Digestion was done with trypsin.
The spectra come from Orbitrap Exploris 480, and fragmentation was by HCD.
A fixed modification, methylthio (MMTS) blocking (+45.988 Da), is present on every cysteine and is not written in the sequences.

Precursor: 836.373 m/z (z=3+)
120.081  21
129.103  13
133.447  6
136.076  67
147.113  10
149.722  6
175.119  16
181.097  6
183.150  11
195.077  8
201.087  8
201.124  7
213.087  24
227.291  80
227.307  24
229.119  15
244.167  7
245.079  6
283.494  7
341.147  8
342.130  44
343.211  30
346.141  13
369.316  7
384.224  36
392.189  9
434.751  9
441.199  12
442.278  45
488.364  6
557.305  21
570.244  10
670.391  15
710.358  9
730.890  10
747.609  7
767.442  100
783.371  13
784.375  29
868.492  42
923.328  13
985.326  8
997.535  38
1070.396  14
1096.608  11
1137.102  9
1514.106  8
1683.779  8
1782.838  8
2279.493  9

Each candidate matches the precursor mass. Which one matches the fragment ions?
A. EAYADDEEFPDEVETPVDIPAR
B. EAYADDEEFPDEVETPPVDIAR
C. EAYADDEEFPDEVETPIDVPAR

C, i.e. EAYADDEEFPDEVETPIDVPAR.

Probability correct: 99%
Explained peaks: {"120.081": "Imm-F", "136.076": "Imm-Y", "175.119": "y1", "201.087": "b2", "201.124": "internal EV-CO", "213.087": "internal PD", "229.119": "internal EV", "245.079": "internal DE", "342.130": "internal PDE", "343.211": "y3", "346.141": "b3-H2O", "384.224": "y7 2+", "434.751": "y8 2+", "441.199": "internal PDEV", "442.278": "y4", "557.305": "y5", "570.244": "internal PDEVE", "670.391": "y6", "710.358": "y13-H2O 2+", "767.442": "y7", "868.492": "y8", "923.328": "b8", "997.535": "y9", "1070.396": "b9", "1096.608": "y10"}